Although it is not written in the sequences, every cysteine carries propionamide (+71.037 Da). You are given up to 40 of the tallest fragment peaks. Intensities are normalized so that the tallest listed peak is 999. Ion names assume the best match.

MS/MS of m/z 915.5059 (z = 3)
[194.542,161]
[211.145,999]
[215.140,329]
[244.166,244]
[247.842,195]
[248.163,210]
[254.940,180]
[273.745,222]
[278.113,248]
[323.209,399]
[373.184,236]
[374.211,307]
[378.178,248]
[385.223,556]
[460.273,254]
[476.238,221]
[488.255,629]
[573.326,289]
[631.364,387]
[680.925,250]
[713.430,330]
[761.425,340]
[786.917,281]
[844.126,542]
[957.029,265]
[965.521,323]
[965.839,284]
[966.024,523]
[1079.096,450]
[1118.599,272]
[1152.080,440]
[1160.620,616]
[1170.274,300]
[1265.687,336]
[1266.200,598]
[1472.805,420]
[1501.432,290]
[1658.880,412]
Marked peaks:
ion	m/z
y2 +TK	248.16
y3 +H	385.22
y5 +VF	631.36
y13	1472.81
y18++	965.52
y20++ +NL	1079.10
y21++ +Y	1160.62
y23++ +PL	1265.69
b2 +TI	215.14
b16	1658.88
y18-NH3++	957.03
int. PLY	374.21
int. PLYN	488.26
y18++ M+1	966.02
Best hit: TIPLYNLTGLSVSNGKDQLVVFHTK - 0.90
Modified residues: none
Share of listed intensity explained: 42%
Protein: Unconventional myosin-Id (MYO1D, O94832)
Residues: 898-922
Observed mass: 2743.496 Da
Order not shown by the fragments: T1-I2, P3-L4, N6-L7, T8-V12, S13-K16, D17-V20, V21-F22, T24-K25

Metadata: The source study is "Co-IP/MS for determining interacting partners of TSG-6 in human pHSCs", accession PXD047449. Material from Homo sapiens was analysed. The sample: material: primary hepatic stellate cells; treatment: vehicle (PBS); time: 1 h; extract: anti-His tag co-immunoprecipitation. Protease for the digest: trypsin. Run on Orbitrap Fusion, fragmented with HCD.